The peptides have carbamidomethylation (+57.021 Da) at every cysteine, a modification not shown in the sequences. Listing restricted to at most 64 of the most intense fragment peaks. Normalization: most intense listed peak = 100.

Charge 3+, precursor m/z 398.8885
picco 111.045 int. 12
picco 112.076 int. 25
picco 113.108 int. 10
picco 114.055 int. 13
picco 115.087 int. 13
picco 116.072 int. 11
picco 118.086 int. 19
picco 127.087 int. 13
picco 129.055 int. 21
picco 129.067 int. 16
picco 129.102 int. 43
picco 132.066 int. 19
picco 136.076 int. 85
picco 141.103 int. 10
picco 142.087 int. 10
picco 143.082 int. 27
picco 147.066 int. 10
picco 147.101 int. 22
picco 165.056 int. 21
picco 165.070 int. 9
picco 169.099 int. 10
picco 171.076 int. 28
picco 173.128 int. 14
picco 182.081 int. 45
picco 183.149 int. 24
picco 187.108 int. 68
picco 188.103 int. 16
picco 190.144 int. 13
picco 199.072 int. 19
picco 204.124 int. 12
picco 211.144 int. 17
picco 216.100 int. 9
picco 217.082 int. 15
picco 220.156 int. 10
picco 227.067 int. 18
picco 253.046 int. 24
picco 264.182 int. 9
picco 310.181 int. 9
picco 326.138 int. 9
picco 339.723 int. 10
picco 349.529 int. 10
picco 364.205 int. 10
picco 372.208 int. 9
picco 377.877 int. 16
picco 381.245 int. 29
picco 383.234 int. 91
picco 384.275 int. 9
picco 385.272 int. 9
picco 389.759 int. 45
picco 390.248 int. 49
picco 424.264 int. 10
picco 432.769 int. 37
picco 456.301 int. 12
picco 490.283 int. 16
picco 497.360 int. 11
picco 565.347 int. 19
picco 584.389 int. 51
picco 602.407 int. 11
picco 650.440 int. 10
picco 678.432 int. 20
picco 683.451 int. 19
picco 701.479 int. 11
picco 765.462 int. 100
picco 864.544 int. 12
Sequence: NTDVSIRVKY
Confidence: 0.99
Formula: C52H87N15O17; Calculated mass: 1193.6404 Da; Mass error: +2.7 ppm; Backbone bonds with an ion: 7 of 9; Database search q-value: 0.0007; Measured neutral mass: 1193.644 Da; Order taken from the database: N1-T2, R7-V8
Peak assignments:
y6	765.462
y6++	383.234
imm Y	136.076
y1	182.081
y7++	432.769
y5	678.432
y4	565.347
b2-NH3	199.072
y8++	490.283
a2	188.103
internal IRVK	497.360
y5++	339.723
b2	216.100
internal RVK	384.275
y2	310.181

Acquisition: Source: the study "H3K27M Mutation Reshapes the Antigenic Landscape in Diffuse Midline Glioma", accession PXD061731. Biological source: Homo sapiens. Cell pellets lysed in CHAPS buffer; HLA-I complexes immunoprecipitated with W6/32 on magnetic protein A beads; acid elution, C18 cleanup, stepwise acetonitrile fractions pooled into three pools; nanoLC C18 90-min gradient, Orbitrap Exploris 480 DDA, HCD. Was there a digestion step? No, the peptides were measured without protease treatment. The measurements used Orbitrap Exploris 480 as the mass spectrometer and HCD for fragmentation.